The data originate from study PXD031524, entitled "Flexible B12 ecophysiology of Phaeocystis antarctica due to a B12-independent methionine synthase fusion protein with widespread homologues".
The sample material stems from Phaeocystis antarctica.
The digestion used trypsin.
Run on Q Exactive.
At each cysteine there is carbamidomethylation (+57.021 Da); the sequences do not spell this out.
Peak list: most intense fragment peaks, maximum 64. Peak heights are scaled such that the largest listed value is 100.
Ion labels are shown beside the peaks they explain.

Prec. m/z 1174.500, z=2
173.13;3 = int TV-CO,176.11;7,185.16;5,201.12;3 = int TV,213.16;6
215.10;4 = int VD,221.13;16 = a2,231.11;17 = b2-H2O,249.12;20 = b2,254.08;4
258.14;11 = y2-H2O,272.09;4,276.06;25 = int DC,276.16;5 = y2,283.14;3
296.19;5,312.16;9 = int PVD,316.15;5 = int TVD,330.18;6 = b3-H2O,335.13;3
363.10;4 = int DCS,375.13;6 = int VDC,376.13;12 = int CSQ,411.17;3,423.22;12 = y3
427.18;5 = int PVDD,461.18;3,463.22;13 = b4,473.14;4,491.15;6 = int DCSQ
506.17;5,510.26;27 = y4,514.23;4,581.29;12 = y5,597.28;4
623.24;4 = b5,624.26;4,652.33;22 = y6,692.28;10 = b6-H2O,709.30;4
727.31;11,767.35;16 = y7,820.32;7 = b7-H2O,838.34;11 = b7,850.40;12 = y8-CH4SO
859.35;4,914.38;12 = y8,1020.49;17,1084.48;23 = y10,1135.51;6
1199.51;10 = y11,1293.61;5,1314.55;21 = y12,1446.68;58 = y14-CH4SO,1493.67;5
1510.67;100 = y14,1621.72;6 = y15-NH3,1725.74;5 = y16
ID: FTVDCSQPVDDGIM(ox)DAASFEK - 99%
Mods: oxidation on M14 | Elemental formula: C99H150N24O38S2 | Calculated monoisotopic mass: 2346.9984 Da | Bonds covered: 14 of 20 | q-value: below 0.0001 | Organism: Phaeocystis antarctica | Residues the ladder does not order: F1-T2, V3-D4, S6-Q7, P8-V9, G12-I13, E20-K21